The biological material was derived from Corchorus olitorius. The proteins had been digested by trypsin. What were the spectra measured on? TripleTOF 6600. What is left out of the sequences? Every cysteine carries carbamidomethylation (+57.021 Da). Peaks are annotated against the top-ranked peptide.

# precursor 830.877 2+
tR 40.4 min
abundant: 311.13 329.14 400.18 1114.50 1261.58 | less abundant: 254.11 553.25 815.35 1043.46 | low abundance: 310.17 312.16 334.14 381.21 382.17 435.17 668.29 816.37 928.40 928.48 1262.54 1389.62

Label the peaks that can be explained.
y2 +YK: 310.17
y3 +A: 381.21
y5 +GD: 553.25
y6 +D: 668.29
y7 +F: 815.35
y9 +DI: 1043.46
y10 +A: 1114.50
y11 +F: 1261.58
y13 +GA: 1389.62
b4: 329.14
b5 +A: 400.18
b3-H2O: 254.11
b4-H2O: 311.13
b5-H2O: 382.17
b13-H2O: 1262.54
internal FAD: 334.14

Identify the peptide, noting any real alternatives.
1) [+42.0106]-AGTGAFADIFDGDAYK [99%]